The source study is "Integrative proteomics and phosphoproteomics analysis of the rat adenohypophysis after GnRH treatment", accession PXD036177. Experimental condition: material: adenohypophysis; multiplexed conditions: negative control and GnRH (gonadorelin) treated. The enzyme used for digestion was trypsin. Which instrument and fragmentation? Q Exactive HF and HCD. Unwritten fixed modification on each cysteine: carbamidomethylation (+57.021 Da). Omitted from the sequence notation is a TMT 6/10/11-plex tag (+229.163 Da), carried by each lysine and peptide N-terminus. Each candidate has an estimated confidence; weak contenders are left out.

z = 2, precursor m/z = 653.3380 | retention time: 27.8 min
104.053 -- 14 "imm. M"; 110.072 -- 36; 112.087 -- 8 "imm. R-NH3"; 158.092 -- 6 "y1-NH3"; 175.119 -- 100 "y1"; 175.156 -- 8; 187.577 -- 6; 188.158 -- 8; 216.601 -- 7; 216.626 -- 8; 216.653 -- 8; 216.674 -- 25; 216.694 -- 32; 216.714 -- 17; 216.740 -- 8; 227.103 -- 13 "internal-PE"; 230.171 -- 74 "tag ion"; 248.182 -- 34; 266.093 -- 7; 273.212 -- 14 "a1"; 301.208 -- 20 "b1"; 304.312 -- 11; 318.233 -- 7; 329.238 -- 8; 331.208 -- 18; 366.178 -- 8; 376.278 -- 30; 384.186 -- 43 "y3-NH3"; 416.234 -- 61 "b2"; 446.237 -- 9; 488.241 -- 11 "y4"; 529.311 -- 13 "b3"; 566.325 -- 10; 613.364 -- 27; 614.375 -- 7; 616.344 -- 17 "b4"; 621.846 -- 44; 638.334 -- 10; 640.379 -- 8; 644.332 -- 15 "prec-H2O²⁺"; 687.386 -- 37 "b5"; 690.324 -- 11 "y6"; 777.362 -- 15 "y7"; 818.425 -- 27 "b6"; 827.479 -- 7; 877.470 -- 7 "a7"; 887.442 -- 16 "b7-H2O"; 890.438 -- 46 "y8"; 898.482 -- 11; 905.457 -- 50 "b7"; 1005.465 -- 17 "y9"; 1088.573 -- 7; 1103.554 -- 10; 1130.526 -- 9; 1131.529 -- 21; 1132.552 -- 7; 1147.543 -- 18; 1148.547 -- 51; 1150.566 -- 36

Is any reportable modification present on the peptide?
No, there is none to report.

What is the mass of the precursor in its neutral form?
Neutral mass = 2 × (m/z − 1.00728) = 1304.661 Da.

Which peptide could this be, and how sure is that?
ADLSAMSPER
Posterior probability: 0.99

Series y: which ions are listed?
y1, y4, y6, y7, y8 and y9.

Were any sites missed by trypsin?
No, none.